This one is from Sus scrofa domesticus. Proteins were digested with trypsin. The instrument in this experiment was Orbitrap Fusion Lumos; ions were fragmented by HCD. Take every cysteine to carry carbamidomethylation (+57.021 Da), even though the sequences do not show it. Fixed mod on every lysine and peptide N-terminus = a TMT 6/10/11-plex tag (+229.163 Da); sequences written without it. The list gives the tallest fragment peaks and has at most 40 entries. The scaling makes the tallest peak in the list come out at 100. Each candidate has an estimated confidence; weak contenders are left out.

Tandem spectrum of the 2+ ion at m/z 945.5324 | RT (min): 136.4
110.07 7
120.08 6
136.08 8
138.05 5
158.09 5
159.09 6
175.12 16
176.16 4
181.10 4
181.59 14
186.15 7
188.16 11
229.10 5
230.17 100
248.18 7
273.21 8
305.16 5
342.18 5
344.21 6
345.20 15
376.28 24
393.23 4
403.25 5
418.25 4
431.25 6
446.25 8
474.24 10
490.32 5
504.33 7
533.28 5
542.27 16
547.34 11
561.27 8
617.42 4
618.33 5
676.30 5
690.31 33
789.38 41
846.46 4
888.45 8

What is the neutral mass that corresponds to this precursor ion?
In daltons, 1889.050, from (m/z − 1.00728) × 2.

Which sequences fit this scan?
DESLDVANSILQK 0.99

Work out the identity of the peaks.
{"y1 +K": 376.28, "y2 +Q": 504.33, "y3 +L": 617.42, "b1 +D": 345.20, "b2 +E": 474.24, "b3 +S": 561.27, "b5 +LD": 789.38, "b6 +V": 888.45, "a2": 446.25, "a3": 533.28, "cleaved tag": 230.17}